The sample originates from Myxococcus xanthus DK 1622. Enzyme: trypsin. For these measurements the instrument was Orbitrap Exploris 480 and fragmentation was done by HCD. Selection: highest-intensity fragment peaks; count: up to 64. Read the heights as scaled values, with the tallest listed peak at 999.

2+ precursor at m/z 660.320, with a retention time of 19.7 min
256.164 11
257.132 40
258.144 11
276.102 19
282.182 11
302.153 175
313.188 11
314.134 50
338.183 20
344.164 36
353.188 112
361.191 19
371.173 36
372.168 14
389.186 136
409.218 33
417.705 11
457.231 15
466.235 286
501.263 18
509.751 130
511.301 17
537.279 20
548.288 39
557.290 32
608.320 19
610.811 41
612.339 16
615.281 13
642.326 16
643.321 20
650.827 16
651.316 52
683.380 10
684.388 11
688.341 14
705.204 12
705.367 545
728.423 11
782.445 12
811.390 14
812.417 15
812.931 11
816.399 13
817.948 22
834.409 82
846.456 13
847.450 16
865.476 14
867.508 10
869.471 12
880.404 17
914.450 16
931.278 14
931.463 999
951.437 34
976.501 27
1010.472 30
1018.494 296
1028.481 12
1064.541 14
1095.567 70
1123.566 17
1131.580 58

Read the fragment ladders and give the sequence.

Precursor m/z 660.320, charge 2+, neutral mass 1318.625 Da.

The y series is read from the C-terminus and starts from water plus a proton (19.018):
y2 338.183: +319.165 = a gap that could be R + Y
y3 409.218: +71.035 = A
y4 537.279: +128.061 = Q
y5 608.320: +71.041 = A
y6 705.367: +97.047 = P
y7 834.409: +129.042 = E
y8 931.463: +97.054 = P
y9 1018.494: +87.031 = S
y10 1131.580: +113.086 = L/I
Between the last y ion and the whole peptide (MH+): 188.05 = a gap that could be G + M

b ladder from the N-terminus, baseline proton = 1.007:
b 302.153: +301.146 = a gap, left open
b 389.186: +87.033 = S
b 615.281: +226.095 = a gap that could be E + P

Putting the steps together: (188.05 Da)LSPEPAQA(319.165 Da). This is not a full sequence. Any L could be I.

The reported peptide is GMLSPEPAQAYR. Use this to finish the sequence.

188.05: GM, 188.062 by calculation
319.165: YR, 319.164 by calculation
Peptide mass: 1318.634 Da (calculated).

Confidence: very likely, 90%
Peak labels:
302.153 b3
314.134 internal-SPE
338.183 y2
353.188 y6(2+)
361.191 a4
371.173 b4-H2O
389.186 b4
409.218 y3
417.705 y7(2+)
457.231 y8-H2O(2+)
466.235 y8(2+)
509.751 y9(2+)
537.279 y4
557.290 y10-H2O(2+)
608.320 y5
615.281 b6
651.316 p-H2O(2+)
688.341 y6-NH3
705.367 y6
816.399 y7-H2O
834.409 y7
931.463 y8
1018.494 y9
1131.580 y10